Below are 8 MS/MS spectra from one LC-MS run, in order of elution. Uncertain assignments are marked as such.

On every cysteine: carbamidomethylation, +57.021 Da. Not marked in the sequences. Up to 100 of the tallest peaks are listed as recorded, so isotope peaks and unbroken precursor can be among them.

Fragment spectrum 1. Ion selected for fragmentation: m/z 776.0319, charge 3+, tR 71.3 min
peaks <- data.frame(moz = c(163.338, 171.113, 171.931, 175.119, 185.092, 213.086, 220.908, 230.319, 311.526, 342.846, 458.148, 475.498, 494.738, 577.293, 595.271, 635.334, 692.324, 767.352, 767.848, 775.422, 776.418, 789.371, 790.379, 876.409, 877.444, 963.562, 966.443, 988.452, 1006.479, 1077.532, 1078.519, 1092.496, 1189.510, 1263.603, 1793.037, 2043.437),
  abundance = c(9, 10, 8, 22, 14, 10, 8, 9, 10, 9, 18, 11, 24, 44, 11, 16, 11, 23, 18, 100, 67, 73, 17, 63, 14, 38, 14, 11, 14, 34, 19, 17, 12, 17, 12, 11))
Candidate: GLPNGPAHAFSSPSESPDSTVDR as its M+1 isotope
Confidence: high
Share of listed intensity explained: 36%; Source protein: Ankyrin repeat domain 50 (Ankrd50, F7BE84); Species: Mus musculus
Explained peaks: 171.11 (b2), 175.12 (y1), 185.09 (internal SP), 213.09 (internal PD), 577.29 (y5), 595.27 (y11++), 692.32 (y6), 789.37 (y7), 790.38 (y7 M+1), 876.41 (y8), 1092.50 (y10)

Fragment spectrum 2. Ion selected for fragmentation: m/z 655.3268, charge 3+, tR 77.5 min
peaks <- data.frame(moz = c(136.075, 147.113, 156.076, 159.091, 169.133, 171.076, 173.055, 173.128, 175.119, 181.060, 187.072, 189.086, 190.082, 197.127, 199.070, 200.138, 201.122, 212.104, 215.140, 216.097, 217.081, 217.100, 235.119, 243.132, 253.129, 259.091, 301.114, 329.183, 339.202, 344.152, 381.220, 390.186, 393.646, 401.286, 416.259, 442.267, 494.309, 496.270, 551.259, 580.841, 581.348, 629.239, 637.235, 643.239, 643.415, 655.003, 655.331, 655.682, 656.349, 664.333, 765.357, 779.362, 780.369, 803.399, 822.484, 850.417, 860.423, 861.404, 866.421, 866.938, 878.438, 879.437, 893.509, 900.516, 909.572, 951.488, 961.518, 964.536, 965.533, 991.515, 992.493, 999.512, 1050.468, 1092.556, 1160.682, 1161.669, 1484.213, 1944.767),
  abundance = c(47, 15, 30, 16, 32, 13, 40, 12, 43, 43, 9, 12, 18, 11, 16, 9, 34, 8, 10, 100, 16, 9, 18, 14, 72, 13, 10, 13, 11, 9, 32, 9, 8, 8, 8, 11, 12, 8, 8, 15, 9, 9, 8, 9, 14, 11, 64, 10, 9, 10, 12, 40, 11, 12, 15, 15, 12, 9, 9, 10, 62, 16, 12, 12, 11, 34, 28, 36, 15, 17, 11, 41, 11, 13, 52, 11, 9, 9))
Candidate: SQQSDEEPVAASQLLKPH
Confidence: very high
Error: -3.1 ppm; Share of listed intensity explained: 36%; Source protein: E3 ubiquitin-protein ligase UBR4 (Ubr4, A2AN08); Species: Mus musculus
Explained peaks: 156.08 (y1), 199.07 (b2-NH3), 216.10 (b2), 217.10 (b2 M+1), 235.12 (y2-H2O), 253.13 (y2), 329.18 (internal SQL), 339.20 (internal PVAA), 344.15 (b3), 381.22 (y3), 442.27 (internal SQLL), 494.31 (y4), 580.84 (y11++), 655.33 (precursor+++), 822.48 (y7), 866.42 (y16-NH3++), 893.51 (y8), 964.54 (y9), 965.53 (y9 M+1), 1160.68 (y11)

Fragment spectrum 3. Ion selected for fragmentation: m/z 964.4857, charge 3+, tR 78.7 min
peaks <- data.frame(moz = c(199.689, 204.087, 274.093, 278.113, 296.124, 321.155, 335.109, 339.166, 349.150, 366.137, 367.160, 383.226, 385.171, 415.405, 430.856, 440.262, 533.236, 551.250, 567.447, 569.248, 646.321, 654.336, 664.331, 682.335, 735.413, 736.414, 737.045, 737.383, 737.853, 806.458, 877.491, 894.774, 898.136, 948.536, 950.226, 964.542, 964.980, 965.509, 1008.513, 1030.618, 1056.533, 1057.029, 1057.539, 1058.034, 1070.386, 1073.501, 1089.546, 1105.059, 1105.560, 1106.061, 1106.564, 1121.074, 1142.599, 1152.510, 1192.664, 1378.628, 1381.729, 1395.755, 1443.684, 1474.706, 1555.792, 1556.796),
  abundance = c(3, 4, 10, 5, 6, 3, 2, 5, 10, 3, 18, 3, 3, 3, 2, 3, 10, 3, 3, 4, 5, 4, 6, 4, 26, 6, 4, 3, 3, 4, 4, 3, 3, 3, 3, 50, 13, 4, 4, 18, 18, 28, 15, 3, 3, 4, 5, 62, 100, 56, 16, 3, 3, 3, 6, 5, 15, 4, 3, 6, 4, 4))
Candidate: EPSAPSIPPPAYQSSPAAGHAAAPPTPAPR as its M+1 isotope
Confidence: moderate
Runners-up: EPSAPSIPPPAYQ[Deamidated]SSPAAGHAAAPPTPAPR (very low)
Source protein: Programmed cell death 6-interacting protein (Pdcd6ip, Q9WU78); Species: Mus musculus
Explained peaks, assuming the first: 296.12 (b3-H2O), 367.16 (b4-H2O), 385.17 (b4), 440.26 (y4), 551.25 (b6-H2O), 569.25 (b6), 664.33 (b7-H2O), 682.34 (b7), 735.41 (y7), 736.41 (y7 M+1), 806.46 (y8), 877.49 (y9), 948.54 (y10), 1056.53 (y22++), 1057.03 (y22++ M+1), 1057.54 (y22++ M+2), 1058.03 (y22++ M+3), 1105.06 (y23++), 1105.56 (y23++ M+1), 1106.06 (y23++ M+2), 1106.56 (y23++ M+3), 1142.60 (y12), 1381.73 (y15), 1555.79 (y17), 1556.80 (y17 M+1)

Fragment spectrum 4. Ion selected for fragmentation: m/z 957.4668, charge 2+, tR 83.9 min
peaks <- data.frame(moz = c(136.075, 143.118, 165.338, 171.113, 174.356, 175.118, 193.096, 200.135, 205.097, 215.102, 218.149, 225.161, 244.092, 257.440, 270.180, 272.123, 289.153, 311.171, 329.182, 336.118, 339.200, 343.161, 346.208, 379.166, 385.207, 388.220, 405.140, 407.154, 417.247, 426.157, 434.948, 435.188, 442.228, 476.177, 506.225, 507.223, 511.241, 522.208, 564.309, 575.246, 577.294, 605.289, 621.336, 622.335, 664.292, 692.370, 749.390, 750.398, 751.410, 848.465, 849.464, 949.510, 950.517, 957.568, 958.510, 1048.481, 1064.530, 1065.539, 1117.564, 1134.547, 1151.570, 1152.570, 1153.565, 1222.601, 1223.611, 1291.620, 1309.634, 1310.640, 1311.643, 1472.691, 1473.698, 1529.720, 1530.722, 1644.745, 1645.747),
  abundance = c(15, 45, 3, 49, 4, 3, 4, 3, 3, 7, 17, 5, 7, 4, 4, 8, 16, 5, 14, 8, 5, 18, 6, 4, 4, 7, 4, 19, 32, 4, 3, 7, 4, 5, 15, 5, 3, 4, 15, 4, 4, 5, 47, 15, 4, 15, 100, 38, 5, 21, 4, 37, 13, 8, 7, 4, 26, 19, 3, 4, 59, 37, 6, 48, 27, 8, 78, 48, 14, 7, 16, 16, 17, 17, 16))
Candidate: AVVN[Deamidated]GYSASDTVGAGFAQAK
Confidence: very high
Error: +1.2 ppm; Share of listed intensity explained: 83%; Source protein: Heat shock 70 kDa protein 12A (Hspa12a, Q8K0U4); Species: Mus musculus
Explained peaks: 136.08 (Imm-Y), 143.12 (a2), 171.11 (b2), 205.10 (internal GF), 215.10 (internal VN[Deamidated]), 218.15 (y2), 270.18 (b3), 272.12 (internal VN[Deamidated]G), 329.18 (y3-NH3), 336.12 (internal N[Deamidated]GY), 346.21 (y3), 385.21 (b4), 417.25 (y4), 435.19 (internal VN[Deamidated]GY), 442.23 (b5), 564.31 (y5), 577.29 (a6), 605.29 (b6), 621.34 (y6), 622.34 (y6 M+1), 692.37 (y7), 749.39 (y8), 750.40 (y8 M+1), 848.47 (y9), 849.46 (y9 M+1), 949.51 (y10), 950.52 (y10 M+1), 1064.53 (y11), 1065.54 (y11 M+1), 1134.55 (y12-NH3), 1151.57 (y12), 1152.57 (y12 M+1), 1153.57 (y12 M+2), 1222.60 (y13), 1223.61 (y13 M+1), 1291.62 (y14-H2O), 1309.63 (y14), 1310.64 (y14 M+1), 1311.64 (y14 M+2), 1472.69 (y15), 1529.72 (y16), 1530.72 (y16 M+1), 1644.75 (y17), 1645.75 (y17 M+1)

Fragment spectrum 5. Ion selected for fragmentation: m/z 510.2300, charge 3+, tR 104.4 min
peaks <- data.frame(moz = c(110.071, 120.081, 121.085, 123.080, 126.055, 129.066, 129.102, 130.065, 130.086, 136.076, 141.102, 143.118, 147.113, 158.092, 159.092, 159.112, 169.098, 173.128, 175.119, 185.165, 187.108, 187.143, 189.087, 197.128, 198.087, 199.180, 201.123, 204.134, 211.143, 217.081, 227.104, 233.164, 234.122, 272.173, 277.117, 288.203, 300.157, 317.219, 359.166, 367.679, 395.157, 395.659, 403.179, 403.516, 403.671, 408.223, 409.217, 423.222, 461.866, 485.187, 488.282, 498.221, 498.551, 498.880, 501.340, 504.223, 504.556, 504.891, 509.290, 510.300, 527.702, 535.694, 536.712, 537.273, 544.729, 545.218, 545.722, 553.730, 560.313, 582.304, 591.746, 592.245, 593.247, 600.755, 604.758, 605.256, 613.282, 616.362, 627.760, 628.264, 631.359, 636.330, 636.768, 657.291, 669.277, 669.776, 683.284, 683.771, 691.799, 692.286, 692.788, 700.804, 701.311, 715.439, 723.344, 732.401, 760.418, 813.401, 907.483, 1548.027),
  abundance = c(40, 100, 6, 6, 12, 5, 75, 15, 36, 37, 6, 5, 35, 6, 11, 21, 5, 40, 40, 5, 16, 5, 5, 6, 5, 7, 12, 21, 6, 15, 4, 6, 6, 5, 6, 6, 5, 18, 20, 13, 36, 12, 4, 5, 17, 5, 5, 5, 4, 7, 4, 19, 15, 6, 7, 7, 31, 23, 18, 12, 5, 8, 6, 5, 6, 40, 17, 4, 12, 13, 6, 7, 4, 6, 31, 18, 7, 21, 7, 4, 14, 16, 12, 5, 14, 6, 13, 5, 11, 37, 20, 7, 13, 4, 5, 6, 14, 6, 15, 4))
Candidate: QSIINPDWNFEK plus a calcium ion in place of two protons (+37.947 Da), site not determined
Confidence: high
Source protein: Vesicle-fusing ATPase (Nsf, P46460); Species: Mus musculus
Explained peaks: 120.08 (Imm-F), 121.09 (Imm-F M+1), 129.10 (y1-H2O), 130.07 (y2-NH3++), 130.09 (y1-NH3), 147.11 (y1), 159.09 (Imm-W), 198.09 (b2-H2O), 423.22 (y3), 504.22 (precursor-H2O+++), 504.56 (precursor-NH3+++), 504.89 (precursor-NH3+++ M+1), 535.69 (y8-NH3++), 537.27 (y4), 591.75 (y9-H2O++), 592.25 (y9-NH3++), 600.76 (y9++), 636.33 (b6-NH3), 657.29 (y10++), 691.80 (y11-H2O++), 692.29 (y11-NH3++), 692.79 (y11-NH3++ M+1), 700.80 (y11++), 723.34 (y5)

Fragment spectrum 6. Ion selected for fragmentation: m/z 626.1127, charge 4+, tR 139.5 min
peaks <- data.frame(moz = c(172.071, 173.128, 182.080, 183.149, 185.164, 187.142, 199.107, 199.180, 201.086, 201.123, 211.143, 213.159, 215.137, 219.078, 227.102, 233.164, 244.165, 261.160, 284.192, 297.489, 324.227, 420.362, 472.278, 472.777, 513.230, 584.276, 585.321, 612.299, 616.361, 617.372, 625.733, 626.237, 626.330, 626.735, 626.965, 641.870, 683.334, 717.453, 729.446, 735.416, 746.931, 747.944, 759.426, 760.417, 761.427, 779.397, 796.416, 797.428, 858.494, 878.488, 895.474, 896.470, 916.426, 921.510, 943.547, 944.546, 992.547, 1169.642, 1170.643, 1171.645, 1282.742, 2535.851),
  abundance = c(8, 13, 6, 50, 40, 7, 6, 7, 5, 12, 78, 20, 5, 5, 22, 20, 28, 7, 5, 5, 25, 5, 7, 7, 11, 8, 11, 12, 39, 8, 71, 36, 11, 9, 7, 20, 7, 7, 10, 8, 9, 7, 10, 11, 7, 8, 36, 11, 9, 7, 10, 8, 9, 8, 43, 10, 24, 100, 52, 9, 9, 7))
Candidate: VIAPTNAEVLPILPEPESLELKK as its M+1 isotope
Confidence: high
Share of listed intensity explained: 43%; Source protein: MAP kinase-activating death domain protein (Madd, Q80U28); Species: Mus musculus
Explained peaks: 185.16 (a2), 213.16 (b2), 284.19 (b3), 324.23 (internal LPI), 472.28 (y8++), 472.78 (y8++ M+1), 513.23 (internal PTNAE), 585.32 (y10++), 612.30 (internal PTNAEV), 641.87 (y11++), 717.45 (y6), 746.93 (y13++), 779.40 (b8-NH3), 796.42 (b8), 895.47 (b9), 896.47 (b9 M+1), 943.55 (y8), 944.55 (y8 M+1), 1169.64 (y10), 1170.64 (y10 M+1), 1171.65 (y10 M+2), 1282.74 (y11)

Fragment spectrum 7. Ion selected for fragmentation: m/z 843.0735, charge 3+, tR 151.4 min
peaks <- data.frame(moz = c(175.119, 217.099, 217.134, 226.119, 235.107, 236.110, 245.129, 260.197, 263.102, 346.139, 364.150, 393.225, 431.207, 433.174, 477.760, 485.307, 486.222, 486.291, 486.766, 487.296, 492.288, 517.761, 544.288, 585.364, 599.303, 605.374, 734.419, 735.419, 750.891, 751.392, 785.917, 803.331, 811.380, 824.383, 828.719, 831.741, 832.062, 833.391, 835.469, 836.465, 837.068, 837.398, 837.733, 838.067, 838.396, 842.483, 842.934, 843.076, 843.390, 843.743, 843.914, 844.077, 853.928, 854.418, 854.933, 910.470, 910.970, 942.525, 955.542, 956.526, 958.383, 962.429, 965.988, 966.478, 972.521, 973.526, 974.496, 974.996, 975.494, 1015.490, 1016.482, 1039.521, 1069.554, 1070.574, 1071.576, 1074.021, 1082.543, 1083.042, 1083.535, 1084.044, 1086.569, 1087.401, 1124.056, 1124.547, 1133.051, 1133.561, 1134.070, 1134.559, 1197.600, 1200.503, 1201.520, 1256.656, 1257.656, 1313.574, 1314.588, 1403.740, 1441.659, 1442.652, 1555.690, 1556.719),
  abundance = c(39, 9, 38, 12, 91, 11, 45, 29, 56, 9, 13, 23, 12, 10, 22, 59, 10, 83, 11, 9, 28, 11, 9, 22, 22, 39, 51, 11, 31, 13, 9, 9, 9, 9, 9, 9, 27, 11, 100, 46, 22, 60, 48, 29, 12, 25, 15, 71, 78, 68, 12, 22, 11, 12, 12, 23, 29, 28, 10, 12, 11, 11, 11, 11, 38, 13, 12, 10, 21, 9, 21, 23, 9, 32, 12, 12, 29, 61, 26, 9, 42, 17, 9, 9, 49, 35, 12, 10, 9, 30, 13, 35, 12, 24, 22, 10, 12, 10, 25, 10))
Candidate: DFTSEQIDEILQNHTEIVFAR and a sodium ion in place of a proton (+21.982 Da), position not fixed by the fragments
Confidence: high
Source protein: Sodium/potassium-transporting ATPase subunit alpha-3 (Atp1a3, Q6PIC6); Species: Mus musculus
Explained peaks: 175.12 (y1), 235.11 (a2), 236.11 (a2 M+1), 263.10 (b2), 346.14 (b3-H2O), 364.15 (b3), 393.23 (y3), 433.17 (b4-H2O), 477.76 (y8-H2O++), 486.77 (y8++), 492.29 (y4), 599.30 (y10-NH3++), 605.37 (y5), 734.42 (y6), 735.42 (y6 M+1), 835.47 (y7), 836.47 (y7 M+1), 837.07 (precursor-H2O+++), 837.40 (precursor-NH3+++), 837.73 (precursor-NH3+++ M+1), 838.07 (precursor-NH3+++ M+2), 838.40 (precursor-NH3+++ M+3), 843.08 (precursor+++), 853.93 (y14++), 910.47 (y15++), 910.97 (y15++ M+1), 958.38 (b8), 965.99 (y16-NH3++), 972.52 (y8), 973.53 (y8 M+1), 974.50 (y16++), 975.00 (y16++ M+1), 975.49 (y16++ M+2), 1069.55 (y9-NH3), 1074.02 (y18-NH3++), 1082.54 (y18++), 1083.04 (y18++ M+1), 1083.54 (y18++ M+2), 1084.04 (y18++ M+3), 1086.57 (y9), 1124.06 (y19-H2O++), 1133.05 (y19++), 1133.56 (y19++ M+1), 1134.07 (y19++ M+2), 1197.60 (y10-NH3), 1200.50 (b10), 1313.57 (b11), 1314.59 (b11 M+1), 1441.66 (b12), 1442.65 (b12 M+1), 1555.69 (b13)

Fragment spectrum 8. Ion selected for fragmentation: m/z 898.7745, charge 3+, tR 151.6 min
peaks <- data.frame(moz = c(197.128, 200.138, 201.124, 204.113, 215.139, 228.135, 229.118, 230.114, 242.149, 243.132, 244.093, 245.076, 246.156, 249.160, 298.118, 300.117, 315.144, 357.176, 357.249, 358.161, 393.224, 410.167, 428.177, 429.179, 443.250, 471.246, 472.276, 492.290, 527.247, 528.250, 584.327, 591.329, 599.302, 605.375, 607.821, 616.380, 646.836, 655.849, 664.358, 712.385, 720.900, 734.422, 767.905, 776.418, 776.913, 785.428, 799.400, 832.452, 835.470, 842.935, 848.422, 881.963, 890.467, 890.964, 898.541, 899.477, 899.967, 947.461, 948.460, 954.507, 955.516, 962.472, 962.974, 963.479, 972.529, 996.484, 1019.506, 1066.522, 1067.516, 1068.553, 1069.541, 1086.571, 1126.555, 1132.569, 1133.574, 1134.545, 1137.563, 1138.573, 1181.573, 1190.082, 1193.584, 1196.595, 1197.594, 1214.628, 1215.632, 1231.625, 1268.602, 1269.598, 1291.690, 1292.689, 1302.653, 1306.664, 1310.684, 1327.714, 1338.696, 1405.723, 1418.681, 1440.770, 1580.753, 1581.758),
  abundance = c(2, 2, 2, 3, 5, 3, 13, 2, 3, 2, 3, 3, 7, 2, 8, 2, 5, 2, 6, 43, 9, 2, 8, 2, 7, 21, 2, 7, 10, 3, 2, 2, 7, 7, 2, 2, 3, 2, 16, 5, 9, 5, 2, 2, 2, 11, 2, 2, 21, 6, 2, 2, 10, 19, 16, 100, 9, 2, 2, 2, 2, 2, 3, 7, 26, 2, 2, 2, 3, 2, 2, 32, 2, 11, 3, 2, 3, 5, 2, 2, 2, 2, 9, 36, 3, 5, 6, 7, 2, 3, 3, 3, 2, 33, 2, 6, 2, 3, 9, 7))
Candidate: WQQEVVETIYDAVNADTDKIEAR as its M+1 isotope
Confidence: high
Share of listed intensity explained: 11%; Source protein: G protein-coupled receptor kinase 3 (Grk3, Q3UYH7); Species: Mus musculus
Explained peaks: 246.16 (y2), 298.12 (b2-NH3), 315.14 (b2), 616.38 (y5), 832.45 (y7), 962.47 (y17++), 962.97 (y17++ M+1), 963.48 (y17++ M+2), 1132.57 (y10), 1133.57 (y10 M+1), 1181.57 (y21-NH3++), 1190.08 (y21++), 1231.63 (y11), 1302.65 (y12), 1580.75 (y14), 1581.76 (y14 M+1)

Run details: Organism of origin: Mus musculus. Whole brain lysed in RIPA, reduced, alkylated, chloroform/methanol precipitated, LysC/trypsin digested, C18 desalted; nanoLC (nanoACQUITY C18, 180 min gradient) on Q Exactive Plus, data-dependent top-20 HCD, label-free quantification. Conditions of this sample: material: whole brain; genotype: microglia-specific Grb2 knockout (Cx3cr1-Cre Grb2 fl/fl); health: hydrocephalus. Peptides were produced with trypsin as the protease. Fragmentation: HCD; instrument: Q Exactive Plus.